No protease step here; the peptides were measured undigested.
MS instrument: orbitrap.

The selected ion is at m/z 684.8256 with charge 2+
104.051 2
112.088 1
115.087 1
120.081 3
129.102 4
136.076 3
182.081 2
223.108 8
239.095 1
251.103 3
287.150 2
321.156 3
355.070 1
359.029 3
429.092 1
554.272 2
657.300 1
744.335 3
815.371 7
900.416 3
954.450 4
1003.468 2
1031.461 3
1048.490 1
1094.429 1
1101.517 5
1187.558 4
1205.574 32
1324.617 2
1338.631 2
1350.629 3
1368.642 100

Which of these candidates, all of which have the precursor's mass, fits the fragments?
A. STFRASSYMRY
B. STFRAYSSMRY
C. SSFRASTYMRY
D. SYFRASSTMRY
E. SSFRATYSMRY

Candidate D: SYFRASSTMRY.

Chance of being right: 99%
What each peak is: 104.051: immonium M, 112.088: immonium R-17, 120.081: immonium F, 136.076: immonium Y, 182.081: y1, 223.108: a2, 251.103: b2, 321.156: y2-17, 554.272: b4, 657.300: y5, 744.335: y6, 815.371: y7, 900.416: b8, 954.450: y8-17, 1003.468: a9, 1031.461: b9, 1101.517: y9-17, 1187.558: b10, 1368.642: precursor